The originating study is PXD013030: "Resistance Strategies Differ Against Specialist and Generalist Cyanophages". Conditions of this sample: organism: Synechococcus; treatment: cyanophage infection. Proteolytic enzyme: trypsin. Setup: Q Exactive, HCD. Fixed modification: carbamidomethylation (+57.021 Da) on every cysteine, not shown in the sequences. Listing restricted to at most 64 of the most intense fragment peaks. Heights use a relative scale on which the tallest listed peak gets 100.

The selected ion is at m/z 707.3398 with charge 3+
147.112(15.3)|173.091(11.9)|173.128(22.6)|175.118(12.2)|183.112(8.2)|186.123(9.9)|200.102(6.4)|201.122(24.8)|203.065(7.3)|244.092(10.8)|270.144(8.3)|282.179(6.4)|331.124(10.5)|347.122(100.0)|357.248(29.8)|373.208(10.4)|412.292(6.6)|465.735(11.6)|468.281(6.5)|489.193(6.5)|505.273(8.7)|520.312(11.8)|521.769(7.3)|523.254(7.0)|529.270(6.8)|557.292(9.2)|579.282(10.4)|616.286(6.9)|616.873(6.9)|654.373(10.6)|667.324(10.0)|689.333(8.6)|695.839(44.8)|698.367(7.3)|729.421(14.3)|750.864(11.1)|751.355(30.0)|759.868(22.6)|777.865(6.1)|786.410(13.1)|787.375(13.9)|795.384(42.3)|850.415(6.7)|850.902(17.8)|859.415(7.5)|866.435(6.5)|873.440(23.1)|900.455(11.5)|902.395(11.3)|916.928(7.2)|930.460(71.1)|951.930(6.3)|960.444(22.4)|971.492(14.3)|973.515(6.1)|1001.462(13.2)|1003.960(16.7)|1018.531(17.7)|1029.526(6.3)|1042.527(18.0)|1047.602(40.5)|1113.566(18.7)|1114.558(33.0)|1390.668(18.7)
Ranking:
  LSSDQAQGGYAAANHEYPLK (99%)
PTMs: none; Precursor error: +0.2 ppm; Share of listed intensity explained: 49%; Bond coverage: 16 of 19; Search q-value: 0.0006; Observed mass: 2118.998 Da; Termini: one end was not made by the enzyme; Order not shown by the fragments: G9-Y10, H15-E16, P18-L19
Peak assignments:
147.112 → y1
173.128 → a2
183.112 → b2-H2O
200.102 → QA internal
201.122 → b2
203.065 → SD internal
244.092 → DQ internal
270.144 → b3-H2O
331.124 → SDQ internal
357.248 → y3
520.312 → y4
521.769 → y9 2+
667.324 → y12 2+
695.839 → y13 2+
750.864 → y14-H2O 2+
751.355 → y14-NH3 2+
759.868 → y14 2+
786.410 → y6
795.384 → y15 2+
850.415 → y16-H2O 2+
850.902 → y16-NH3 2+
859.415 → y16 2+
900.455 → y7
916.928 → y17 2+
951.930 → y18-NH3 2+
960.444 → y18 2+
971.492 → y8
1003.960 → y19 2+
1042.527 → y9
1113.566 → y10
1390.668 → y13